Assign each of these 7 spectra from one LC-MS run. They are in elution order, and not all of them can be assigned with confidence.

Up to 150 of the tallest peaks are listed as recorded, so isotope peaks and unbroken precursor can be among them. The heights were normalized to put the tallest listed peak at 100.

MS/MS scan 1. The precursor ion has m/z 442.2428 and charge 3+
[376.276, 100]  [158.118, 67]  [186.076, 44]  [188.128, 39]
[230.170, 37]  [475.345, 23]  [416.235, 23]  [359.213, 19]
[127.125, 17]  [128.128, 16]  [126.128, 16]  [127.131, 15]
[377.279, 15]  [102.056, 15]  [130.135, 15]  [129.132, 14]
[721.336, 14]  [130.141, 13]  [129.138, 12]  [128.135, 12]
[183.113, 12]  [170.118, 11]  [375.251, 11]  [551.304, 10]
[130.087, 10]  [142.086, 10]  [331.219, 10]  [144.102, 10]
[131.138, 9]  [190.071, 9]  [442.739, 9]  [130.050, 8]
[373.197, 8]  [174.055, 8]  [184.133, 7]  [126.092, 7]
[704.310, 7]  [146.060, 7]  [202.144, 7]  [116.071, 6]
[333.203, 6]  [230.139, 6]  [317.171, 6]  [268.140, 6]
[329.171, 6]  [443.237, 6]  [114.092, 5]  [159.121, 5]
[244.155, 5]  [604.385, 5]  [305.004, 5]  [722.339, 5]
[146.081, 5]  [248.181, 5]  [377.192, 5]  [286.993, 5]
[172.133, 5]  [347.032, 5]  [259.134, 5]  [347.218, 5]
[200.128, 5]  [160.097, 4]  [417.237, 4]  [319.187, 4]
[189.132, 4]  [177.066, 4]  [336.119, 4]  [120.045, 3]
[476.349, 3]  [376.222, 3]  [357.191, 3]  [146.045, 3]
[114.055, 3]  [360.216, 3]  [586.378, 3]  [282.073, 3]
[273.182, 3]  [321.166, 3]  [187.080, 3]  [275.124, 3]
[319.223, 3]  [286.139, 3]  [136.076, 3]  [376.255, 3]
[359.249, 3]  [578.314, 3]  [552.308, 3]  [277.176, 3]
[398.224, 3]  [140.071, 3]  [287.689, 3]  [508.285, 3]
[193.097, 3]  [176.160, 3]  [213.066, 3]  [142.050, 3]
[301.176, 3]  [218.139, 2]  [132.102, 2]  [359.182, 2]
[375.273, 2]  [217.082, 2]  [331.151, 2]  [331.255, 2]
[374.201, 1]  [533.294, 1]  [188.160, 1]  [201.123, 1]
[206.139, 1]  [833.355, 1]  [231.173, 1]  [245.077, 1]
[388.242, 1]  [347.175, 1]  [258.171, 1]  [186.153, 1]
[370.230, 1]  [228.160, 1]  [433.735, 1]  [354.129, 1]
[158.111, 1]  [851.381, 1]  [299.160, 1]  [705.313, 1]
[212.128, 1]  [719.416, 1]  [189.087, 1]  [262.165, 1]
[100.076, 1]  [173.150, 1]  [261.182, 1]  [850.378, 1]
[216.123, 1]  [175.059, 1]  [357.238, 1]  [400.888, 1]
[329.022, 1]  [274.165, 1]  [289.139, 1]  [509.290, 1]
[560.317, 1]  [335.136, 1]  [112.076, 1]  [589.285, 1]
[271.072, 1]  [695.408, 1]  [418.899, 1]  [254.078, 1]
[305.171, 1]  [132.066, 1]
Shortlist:
1. [TMT6plex]-EGW[Trp->Kynurenin]DEVK[TMT6plex]: probable
Modifications: a TMT 6/10/11-plex tag on the N-terminus, oxidation to kynurenine on W3 and a TMT 6/10/11-plex tag on K7; Residues the ladder does not order: none
Matched peaks: {"102.056": "imm. E", "126.128": "reporter ion", "127.125": "reporter ion", "127.131": "reporter ion", "128.128": "reporter ion", "128.135": "reporter ion", "129.132": "reporter ion", "129.138": "reporter ion", "130.135": "reporter ion", "130.141": "reporter ion", "131.138": "reporter ion", "230.170": "intact tag", "231.173": "intact tag isotope", "331.219": "a1", "359.213": "b1", "359.249": "y1-NH3", "360.216": "b1 isotope", "376.276": "y1", "377.279": "y1 isotope", "388.242": "a2", "398.224": "b2-H2O", "416.235": "b2", "417.237": "b2 isotope", "475.345": "y2", "476.349": "y2 isotope", "578.314": "a3", "586.378": "y3-H2O", "604.385": "y3", "719.416": "y4", "721.336": "b4", "722.339": "b4 isotope", "850.378": "b5", "851.381": "b5 isotope"}

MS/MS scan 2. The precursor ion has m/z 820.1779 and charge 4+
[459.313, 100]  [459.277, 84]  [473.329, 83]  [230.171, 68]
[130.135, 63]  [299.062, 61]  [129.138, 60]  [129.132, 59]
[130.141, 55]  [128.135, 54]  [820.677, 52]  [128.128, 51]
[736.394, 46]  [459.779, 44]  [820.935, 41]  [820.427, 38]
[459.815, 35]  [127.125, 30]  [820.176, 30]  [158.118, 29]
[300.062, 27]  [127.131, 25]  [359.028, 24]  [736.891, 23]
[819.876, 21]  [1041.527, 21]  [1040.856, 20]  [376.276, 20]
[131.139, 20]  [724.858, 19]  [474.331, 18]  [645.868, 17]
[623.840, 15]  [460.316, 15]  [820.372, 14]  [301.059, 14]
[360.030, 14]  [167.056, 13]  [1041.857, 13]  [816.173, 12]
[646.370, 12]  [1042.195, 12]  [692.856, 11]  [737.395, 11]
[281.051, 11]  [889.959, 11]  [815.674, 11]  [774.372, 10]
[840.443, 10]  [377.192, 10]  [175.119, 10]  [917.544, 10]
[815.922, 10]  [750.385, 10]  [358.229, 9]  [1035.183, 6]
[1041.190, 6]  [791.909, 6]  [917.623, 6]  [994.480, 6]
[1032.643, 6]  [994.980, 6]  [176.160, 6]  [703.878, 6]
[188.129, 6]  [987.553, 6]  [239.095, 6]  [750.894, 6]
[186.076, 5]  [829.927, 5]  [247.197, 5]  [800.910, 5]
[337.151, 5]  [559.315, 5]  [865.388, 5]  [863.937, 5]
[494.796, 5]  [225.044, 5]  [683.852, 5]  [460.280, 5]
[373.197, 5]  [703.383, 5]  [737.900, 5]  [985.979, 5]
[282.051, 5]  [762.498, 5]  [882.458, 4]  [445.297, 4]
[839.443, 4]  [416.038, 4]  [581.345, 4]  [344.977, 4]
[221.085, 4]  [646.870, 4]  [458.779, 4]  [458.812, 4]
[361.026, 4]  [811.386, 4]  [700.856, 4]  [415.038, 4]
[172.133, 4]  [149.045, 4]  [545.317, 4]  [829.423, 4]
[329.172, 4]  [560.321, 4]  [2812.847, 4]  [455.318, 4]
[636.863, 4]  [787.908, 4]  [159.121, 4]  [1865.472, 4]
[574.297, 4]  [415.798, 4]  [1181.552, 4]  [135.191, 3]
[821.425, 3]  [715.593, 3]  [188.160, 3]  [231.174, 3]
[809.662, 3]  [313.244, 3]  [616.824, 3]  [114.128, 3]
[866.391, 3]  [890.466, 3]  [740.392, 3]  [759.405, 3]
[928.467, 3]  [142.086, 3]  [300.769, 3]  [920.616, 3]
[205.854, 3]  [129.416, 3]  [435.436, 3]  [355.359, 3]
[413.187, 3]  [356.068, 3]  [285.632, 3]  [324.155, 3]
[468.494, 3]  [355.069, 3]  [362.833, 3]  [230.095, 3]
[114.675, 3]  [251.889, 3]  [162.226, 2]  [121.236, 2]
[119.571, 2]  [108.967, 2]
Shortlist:
1. [TMT6plex]-QK[TMT6plex]SDAEED[Dehydrated]GVTGSQDEEDSK[TMT6plex]PK[TMT6plex]: probable
Modifications: a TMT 6/10/11-plex tag on the N-terminus, a TMT 6/10/11-plex tag on K2, dehydration on D8, a TMT 6/10/11-plex tag on K20 and a TMT 6/10/11-plex tag on K22; Residues the ladder does not order: K2-D4, D8-G9, S13-Q14
Matched peaks: {"127.125": "reporter ion", "127.131": "reporter ion", "128.128": "reporter ion", "128.135": "reporter ion", "129.132": "reporter ion", "129.138": "reporter ion", "130.135": "reporter ion", "130.141": "reporter ion", "131.139": "reporter ion", "230.171": "intact tag", "231.174": "intact tag isotope", "358.229": "b1", "376.276": "y1", "415.798": "y3^2", "445.297": "internal-K[TMT6plex]S", "455.318": "y2-H2O", "459.277": "b4^2", "459.313": "y4^2", "459.779": "b4^2 isotope", "459.815": "y4^2 isotope", "460.280": "b4^2 2nd isotope", "460.316": "y4^2 2nd isotope", "473.329": "y2", "474.331": "y2 isotope", "494.796": "b5^2", "559.315": "b6^2", "560.321": "internal-K[TMT6plex]SD", "581.345": "y6^2", "623.840": "b7^2", "636.863": "y7-H2O^2", "645.868": "y7^2", "646.370": "y7^2 isotope", "646.870": "y7^2 2nd isotope", "700.856": "b9^2", "703.383": "y8^2", "750.385": "b10^2", "750.894": "b10^2 isotope", "791.909": "b11-H2O^2", "800.910": "b11^2", "815.674": "parent-H2O^4", "815.922": "parent-NH3^4", "816.173": "parent-NH3^4 isotope", "820.176": "parent^4", "820.427": "parent^4 isotope", "820.677": "parent^4 2nd isotope", "820.935": "parent^4 3rd isotope", "829.423": "b12^2", "829.927": "b12^2 isotope", "839.443": "y11^2", "863.937": "b13-H2O^2", "889.959": "y12^2", "890.466": "y12^2 isotope", "917.544": "b4", "917.623": "y4", "928.467": "b14-NH3^2", "985.979": "b15-NH3^2", "994.480": "b15^2", "994.980": "b15^2 isotope", "1032.643": "y5"}

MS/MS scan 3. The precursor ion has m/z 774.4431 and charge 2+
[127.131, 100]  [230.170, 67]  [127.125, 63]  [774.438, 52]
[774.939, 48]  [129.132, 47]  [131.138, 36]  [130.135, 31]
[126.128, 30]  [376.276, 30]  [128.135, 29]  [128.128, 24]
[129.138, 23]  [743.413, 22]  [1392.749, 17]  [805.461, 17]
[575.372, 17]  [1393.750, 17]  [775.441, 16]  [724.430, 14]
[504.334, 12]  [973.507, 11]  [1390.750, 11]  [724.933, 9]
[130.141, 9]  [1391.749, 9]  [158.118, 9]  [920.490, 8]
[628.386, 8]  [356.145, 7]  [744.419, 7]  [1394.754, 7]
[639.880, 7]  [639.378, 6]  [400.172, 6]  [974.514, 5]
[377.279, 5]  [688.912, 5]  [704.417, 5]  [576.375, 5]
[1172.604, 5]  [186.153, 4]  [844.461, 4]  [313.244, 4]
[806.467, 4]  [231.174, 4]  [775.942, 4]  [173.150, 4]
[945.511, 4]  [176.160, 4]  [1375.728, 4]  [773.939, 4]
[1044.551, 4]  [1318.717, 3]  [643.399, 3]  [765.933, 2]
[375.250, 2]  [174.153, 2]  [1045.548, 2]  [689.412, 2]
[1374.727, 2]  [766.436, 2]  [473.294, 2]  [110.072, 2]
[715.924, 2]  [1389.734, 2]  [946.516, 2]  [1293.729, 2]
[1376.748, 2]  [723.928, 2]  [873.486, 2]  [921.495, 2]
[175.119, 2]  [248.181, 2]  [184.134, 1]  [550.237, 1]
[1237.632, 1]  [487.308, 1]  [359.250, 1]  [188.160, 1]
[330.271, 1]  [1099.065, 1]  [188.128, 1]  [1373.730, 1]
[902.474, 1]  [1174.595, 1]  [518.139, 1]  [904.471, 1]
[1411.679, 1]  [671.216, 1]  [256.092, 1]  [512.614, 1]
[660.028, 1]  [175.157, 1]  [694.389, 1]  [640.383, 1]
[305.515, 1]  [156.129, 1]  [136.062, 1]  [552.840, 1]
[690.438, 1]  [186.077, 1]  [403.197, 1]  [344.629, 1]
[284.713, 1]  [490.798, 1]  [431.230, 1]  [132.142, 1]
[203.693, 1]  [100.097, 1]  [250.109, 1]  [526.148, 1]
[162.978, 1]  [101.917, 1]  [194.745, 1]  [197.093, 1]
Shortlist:
1. [TMT6plex]-AVK[Succinyl]DTEAQK[TMT6plex]: probable
Modifications: a TMT 6/10/11-plex tag on the N-terminus, succinylation on K3 and a TMT 6/10/11-plex tag on K9; Residues the ladder does not order: A1-K3
Matched peaks: {"126.128": "reporter ion", "127.125": "reporter ion", "127.131": "reporter ion", "128.128": "reporter ion", "128.135": "reporter ion", "129.132": "reporter ion", "129.138": "reporter ion", "130.135": "reporter ion", "130.141": "reporter ion", "131.138": "reporter ion", "132.142": "reporter ion isotope", "230.170": "intact tag", "231.174": "intact tag isotope", "359.250": "y1-NH3", "376.276": "y1", "377.279": "y1 isotope", "487.308": "y2-NH3", "504.334": "y2", "575.372": "y3", "576.375": "y3 isotope", "628.386": "b3", "704.417": "y4", "743.413": "b4", "744.419": "b4 isotope", "765.933": "parent-NH3^2", "766.436": "parent-NH3^2 isotope", "774.438": "parent^2", "774.939": "parent^2 isotope", "775.441": "parent^2 2nd isotope", "775.942": "parent^2 3rd isotope", "805.461": "y5", "806.467": "y5 isotope", "844.461": "b5", "902.474": "y6-H2O", "920.490": "y6", "921.495": "y6 isotope", "945.511": "a6", "946.516": "a6 isotope", "973.507": "b6", "974.514": "b6 isotope", "1044.551": "b7", "1045.548": "b7 isotope", "1172.604": "b8"}

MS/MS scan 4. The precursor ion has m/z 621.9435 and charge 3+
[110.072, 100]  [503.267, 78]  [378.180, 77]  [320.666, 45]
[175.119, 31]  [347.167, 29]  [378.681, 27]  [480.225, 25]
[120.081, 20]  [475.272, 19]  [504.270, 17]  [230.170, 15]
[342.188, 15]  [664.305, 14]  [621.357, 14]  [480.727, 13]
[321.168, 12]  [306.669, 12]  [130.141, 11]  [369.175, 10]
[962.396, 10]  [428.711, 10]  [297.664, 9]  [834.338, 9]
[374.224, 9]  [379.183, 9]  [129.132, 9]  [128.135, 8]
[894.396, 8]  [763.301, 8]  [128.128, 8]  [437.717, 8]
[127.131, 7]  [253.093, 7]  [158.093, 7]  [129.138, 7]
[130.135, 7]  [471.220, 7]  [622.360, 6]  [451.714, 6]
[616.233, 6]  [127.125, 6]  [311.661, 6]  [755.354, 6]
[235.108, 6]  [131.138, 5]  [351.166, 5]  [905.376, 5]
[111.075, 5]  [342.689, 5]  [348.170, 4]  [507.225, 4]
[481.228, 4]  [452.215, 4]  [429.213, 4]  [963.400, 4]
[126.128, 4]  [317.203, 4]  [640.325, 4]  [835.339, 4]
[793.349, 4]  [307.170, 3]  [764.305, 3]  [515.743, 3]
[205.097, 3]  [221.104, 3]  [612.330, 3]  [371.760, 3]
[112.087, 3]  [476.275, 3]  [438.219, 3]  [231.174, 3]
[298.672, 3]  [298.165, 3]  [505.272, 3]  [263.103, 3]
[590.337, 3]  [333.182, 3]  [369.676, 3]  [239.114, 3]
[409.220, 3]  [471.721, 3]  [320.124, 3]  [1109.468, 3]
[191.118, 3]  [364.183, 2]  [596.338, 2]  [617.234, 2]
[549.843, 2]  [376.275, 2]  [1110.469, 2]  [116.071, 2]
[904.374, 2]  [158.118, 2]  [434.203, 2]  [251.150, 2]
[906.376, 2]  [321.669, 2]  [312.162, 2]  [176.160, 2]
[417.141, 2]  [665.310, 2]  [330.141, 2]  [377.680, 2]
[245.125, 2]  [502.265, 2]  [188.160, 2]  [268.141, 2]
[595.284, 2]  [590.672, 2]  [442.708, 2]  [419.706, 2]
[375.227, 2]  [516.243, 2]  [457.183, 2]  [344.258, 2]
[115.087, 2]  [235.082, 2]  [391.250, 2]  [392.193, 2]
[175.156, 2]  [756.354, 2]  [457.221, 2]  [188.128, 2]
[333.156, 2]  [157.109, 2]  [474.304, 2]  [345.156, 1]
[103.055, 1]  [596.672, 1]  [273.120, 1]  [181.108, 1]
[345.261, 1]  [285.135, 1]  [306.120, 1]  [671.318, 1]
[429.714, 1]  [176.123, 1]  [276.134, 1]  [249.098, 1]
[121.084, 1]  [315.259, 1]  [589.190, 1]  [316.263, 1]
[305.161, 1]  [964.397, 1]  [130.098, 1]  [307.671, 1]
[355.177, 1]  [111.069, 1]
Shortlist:
1. [TMT6plex]-SGEHDFGAAFDGD[Dehydrated]GDR: possible
2. [TMT6plex]-SGEHDFGAAFD[Dehydrated]GDGDR: possible
Matched peaks, taking the likeliest candidate: {"110.072": "imm. H", "111.075": "imm. H isotope", "112.087": "imm. R-NH3", "120.081": "imm. F", "121.084": "imm. F isotope", "126.128": "reporter ion", "127.125": "reporter ion", "127.131": "reporter ion", "128.128": "reporter ion", "128.135": "reporter ion", "129.132": "reporter ion", "129.138": "reporter ion", "130.135": "reporter ion", "130.141": "reporter ion", "131.138": "reporter ion", "157.109": "y1-H2O", "158.093": "y1-NH3", "175.119": "y1", "176.123": "y1 isotope", "205.097": "internal-FG", "230.170": "intact tag", "231.174": "intact tag isotope", "235.108": "internal-DF-CO", "253.093": "internal-HD", "263.103": "internal-DF", "273.120": "y2-NH3", "276.134": "internal-FGA", "311.661": "b4-H2O^2", "312.162": "b4-H2O^2 isotope", "317.203": "b1", "320.124": "internal-DFG", "320.666": "b4^2", "321.168": "b4^2 isotope", "321.669": "b4^2 2nd isotope", "330.141": "y3-NH3", "347.167": "y3", "348.170": "y3 isotope", "369.175": "b5-H2O^2", "369.676": "b5-H2O^2 isotope", "374.224": "b2", "375.227": "b2 isotope", "378.180": "b5^2", "378.681": "b5^2 isotope", "379.183": "b5^2 2nd isotope", "417.141": "internal-FDGD[Dehydrated]", "442.708": "b6-H2O^2", "451.714": "b6^2", "452.215": "b6^2 isotope", "457.183": "internal-HDFG", "471.220": "b7-H2O^2", "471.721": "b7-H2O^2 isotope", "475.272": "a3", "476.275": "a3 isotope", "480.225": "b7^2", "480.727": "b7^2 isotope", "481.228": "b7^2 2nd isotope", "503.267": "b3", "504.270": "b3 isotope", "505.272": "b3 2nd isotope", "515.743": "b8^2", "516.243": "b8^2 isotope", "612.330": "a4", "616.233": "y6", "617.234": "y6 isotope", "640.325": "b4", "755.354": "b5", "756.354": "b5 isotope", "763.301": "y7", "764.305": "y7 isotope", "834.338": "y8", "835.339": "y8 isotope", "905.376": "y9", "906.376": "y9 isotope", "962.396": "y10", "963.400": "y10 isotope", "964.397": "y10 2nd isotope", "1109.468": "y11", "1110.469": "y11 isotope"}

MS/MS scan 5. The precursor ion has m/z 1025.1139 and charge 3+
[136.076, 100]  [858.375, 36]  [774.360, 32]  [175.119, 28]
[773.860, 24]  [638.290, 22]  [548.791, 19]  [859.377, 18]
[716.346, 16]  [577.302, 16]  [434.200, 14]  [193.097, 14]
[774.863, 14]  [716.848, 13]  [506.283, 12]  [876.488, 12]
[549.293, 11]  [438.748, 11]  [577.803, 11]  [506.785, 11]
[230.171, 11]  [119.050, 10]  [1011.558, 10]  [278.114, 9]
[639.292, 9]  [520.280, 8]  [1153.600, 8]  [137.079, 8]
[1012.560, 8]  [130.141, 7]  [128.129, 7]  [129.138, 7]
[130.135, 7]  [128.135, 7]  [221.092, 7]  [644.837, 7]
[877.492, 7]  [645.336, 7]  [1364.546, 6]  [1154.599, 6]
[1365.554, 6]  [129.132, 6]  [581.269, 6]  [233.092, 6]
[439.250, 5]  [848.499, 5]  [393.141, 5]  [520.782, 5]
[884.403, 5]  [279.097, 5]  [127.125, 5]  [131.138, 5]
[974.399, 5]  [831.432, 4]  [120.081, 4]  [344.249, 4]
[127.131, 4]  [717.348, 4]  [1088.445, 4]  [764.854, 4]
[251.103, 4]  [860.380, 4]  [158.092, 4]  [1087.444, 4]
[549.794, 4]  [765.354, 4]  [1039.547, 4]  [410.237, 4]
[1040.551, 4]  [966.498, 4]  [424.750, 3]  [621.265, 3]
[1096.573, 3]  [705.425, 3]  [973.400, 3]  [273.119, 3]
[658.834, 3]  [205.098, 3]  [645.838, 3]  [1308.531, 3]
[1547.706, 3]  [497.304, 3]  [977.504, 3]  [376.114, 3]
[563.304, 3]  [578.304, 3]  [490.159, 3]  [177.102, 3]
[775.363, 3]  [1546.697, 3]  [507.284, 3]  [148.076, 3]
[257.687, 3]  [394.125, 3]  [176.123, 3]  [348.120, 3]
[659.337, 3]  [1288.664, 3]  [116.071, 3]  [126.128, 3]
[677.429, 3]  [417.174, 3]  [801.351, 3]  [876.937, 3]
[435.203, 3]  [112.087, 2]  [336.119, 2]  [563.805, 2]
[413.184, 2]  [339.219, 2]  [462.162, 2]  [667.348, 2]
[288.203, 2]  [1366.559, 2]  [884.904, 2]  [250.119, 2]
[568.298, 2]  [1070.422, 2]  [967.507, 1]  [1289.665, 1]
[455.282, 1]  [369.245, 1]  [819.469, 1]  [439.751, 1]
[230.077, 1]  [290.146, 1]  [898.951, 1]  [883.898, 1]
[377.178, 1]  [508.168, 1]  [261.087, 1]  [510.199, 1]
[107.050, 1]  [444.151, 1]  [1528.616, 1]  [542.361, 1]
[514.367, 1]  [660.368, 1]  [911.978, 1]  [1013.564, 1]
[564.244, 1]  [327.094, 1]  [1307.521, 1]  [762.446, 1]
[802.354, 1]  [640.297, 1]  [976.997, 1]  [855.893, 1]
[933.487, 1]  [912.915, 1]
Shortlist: unassigned

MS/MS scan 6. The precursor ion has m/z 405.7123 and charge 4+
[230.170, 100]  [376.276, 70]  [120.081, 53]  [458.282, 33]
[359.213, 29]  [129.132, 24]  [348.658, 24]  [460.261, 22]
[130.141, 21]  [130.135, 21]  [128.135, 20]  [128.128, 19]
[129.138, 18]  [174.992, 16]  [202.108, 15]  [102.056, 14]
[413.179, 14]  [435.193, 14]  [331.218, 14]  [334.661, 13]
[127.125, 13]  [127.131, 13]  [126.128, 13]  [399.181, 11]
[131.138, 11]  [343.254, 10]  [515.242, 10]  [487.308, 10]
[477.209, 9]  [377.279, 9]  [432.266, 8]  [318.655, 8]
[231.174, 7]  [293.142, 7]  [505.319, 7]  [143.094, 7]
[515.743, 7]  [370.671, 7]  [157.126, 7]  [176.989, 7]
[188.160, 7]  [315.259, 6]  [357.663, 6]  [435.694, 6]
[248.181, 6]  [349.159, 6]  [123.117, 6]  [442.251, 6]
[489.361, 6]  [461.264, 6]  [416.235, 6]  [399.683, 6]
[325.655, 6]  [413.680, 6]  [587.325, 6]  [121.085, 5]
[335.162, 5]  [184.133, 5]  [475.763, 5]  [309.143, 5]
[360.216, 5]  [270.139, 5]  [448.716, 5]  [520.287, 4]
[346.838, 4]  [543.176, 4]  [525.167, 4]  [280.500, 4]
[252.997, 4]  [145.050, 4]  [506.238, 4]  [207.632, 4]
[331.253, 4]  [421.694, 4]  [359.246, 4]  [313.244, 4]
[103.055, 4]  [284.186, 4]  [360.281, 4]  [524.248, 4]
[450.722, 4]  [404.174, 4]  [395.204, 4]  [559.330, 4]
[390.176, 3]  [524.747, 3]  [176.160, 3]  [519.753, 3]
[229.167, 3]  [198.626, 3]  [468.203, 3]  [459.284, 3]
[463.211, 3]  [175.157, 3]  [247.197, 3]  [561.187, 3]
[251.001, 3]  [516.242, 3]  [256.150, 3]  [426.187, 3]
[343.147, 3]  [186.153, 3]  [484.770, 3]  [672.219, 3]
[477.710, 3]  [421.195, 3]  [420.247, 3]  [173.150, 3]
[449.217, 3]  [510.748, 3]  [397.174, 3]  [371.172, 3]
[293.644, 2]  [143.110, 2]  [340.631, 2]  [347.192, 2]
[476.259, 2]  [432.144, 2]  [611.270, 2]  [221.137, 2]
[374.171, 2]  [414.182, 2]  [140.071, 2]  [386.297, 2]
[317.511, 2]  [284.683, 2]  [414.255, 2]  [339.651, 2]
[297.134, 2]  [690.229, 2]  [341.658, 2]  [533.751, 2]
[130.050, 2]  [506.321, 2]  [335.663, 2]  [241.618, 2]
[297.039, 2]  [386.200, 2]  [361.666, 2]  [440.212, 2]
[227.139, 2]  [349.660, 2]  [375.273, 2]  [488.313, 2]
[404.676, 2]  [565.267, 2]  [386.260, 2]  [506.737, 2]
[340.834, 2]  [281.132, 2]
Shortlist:
1. [TMT6plex]-ETLEEVFEK[TMT6plex] with a calcium ion in place of two protons (+37.947 Da); the site is not settled: probable
Matched peaks: {"102.056": "imm. E", "120.081": "imm. F", "121.085": "imm. F isotope", "126.128": "reporter ion", "127.125": "reporter ion", "127.131": "reporter ion", "128.128": "reporter ion", "128.135": "reporter ion", "129.132": "reporter ion", "129.138": "reporter ion", "130.135": "reporter ion", "130.141": "reporter ion", "131.138": "reporter ion", "230.170": "intact tag", "231.174": "intact tag isotope", "331.218": "a1", "359.213": "b1", "359.246": "y1-NH3", "360.216": "b1 isotope", "376.276": "y1", "377.279": "y1 isotope", "432.266": "a2", "442.251": "b2-H2O", "450.722": "y5-H2O^2", "460.261": "b2", "461.264": "b2 isotope", "487.308": "y2-H2O", "488.313": "y2-H2O isotope", "505.319": "y2", "506.321": "y2 isotope", "515.242": "y6-H2O^2", "515.743": "y6-H2O^2 isotope", "516.242": "y6-H2O^2 2nd isotope", "524.248": "y6^2", "524.747": "y6^2 isotope", "543.176": "internal-EE[Cation:Ca]VF"}

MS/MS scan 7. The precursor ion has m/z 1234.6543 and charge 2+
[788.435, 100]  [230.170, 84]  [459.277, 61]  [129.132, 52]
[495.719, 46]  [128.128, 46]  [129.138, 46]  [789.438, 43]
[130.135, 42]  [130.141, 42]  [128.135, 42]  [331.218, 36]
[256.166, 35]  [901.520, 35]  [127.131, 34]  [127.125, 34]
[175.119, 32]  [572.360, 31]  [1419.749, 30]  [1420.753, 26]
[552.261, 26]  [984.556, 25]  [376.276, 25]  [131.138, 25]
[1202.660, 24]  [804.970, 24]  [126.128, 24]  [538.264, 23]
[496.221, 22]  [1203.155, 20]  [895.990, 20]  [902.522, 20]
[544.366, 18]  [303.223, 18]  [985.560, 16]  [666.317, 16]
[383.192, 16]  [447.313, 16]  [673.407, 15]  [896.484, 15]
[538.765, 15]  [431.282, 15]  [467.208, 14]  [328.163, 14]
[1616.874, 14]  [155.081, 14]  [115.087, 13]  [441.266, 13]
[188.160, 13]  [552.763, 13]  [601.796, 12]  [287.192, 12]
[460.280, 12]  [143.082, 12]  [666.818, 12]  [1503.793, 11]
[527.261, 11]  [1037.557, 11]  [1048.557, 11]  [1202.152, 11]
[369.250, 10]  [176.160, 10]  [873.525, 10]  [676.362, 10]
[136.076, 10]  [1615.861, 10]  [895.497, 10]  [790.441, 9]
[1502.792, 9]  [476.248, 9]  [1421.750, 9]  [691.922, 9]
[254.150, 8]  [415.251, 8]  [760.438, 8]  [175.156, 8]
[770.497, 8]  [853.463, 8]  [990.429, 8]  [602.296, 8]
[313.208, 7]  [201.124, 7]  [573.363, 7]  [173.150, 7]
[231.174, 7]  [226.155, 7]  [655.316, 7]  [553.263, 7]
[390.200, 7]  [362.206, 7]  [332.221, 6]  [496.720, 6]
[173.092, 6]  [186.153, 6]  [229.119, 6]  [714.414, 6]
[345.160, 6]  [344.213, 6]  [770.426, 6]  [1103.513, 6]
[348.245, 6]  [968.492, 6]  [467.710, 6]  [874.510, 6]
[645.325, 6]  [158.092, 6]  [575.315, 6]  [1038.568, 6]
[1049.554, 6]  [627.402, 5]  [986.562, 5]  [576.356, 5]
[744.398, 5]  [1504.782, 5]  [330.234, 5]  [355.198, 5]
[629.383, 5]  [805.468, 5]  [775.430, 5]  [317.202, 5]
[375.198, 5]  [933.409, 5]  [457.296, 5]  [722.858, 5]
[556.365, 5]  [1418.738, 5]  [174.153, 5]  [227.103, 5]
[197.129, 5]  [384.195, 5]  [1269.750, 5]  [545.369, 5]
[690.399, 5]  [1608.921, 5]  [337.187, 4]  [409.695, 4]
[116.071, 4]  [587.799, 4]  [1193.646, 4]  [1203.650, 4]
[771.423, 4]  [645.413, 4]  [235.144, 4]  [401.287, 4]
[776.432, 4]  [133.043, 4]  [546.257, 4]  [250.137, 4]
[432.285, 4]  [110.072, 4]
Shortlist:
1. [TMT6plex]-TQLTDLM[Oxidation]PGVEYVVTVTAER via the M+1 peak: confident
Modifications: a TMT 6/10/11-plex tag on the N-terminus and oxidation on M7; Residues the ladder does not order: P8-E11, Y12-V13, A18-E19
Matched peaks: {"126.128": "reporter ion", "127.125": "reporter ion", "127.131": "reporter ion", "128.128": "reporter ion", "128.135": "reporter ion", "129.132": "reporter ion", "129.138": "reporter ion", "130.135": "reporter ion", "130.141": "reporter ion", "131.138": "reporter ion", "136.076": "imm. Y", "158.092": "y1-NH3", "175.119": "y1", "230.170": "intact tag", "231.174": "intact tag isotope", "254.150": "internal-PGV", "303.223": "a1", "331.218": "b1", "332.221": "b1 isotope", "362.206": "internal-YVV", "375.198": "y3", "383.192": "internal-PGVE", "384.195": "internal-PGVE isotope", "431.282": "a2", "432.285": "a2 isotope", "441.266": "b2-H2O", "459.277": "b2", "460.280": "b2 isotope", "476.248": "y4", "544.366": "a3", "545.369": "a3 isotope", "546.257": "internal-PGVEY", "572.360": "b3", "573.363": "b3 isotope", "575.315": "y5", "645.325": "internal-PGVEYV", "645.413": "a4", "673.407": "b4", "676.362": "y6", "760.438": "a5", "770.426": "b5-H2O", "771.423": "b5-H2O isotope", "775.430": "y7", "776.432": "y7 isotope", "788.435": "b5", "789.438": "b5 isotope", "790.441": "b5 2nd isotope", "873.525": "a6", "901.520": "b6", "902.522": "b6 isotope", "984.556": "b7-CH4SO", "985.560": "b7-CH4SO isotope", "986.562": "b7-CH4SO 2nd isotope", "1037.557": "y9", "1038.568": "y9 isotope", "1048.557": "b7", "1049.554": "b7 isotope", "1202.152": "parent-CH4SO^2", "1202.660": "parent-CH4SO^2 isotope", "1203.155": "parent-CH4SO^2 2nd isotope", "1203.650": "parent-CH4SO^2 3rd isotope", "1419.749": "y13", "1420.753": "y13 isotope", "1421.750": "y13 2nd isotope", "1502.792": "y14-CH4SO", "1503.793": "y14-CH4SO isotope", "1615.861": "y15-CH4SO", "1616.874": "y15-CH4SO isotope"}

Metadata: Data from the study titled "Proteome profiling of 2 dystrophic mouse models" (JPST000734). The origin of the sample is Mus musculus. Sample conditions: strain: C57BL/6 background; material: tibialis anterior muscle; health: mixed: healthy and Duchenne muscular dystrophy models; time: 16 weeks of age; multiplexed genotypes: wild type, mdx, mdx52 (3 mice each); fraction: IEF fraction 26. The proteins were cleaved with trypsin. Instrument: Q Exactive (fragmentation by HCD).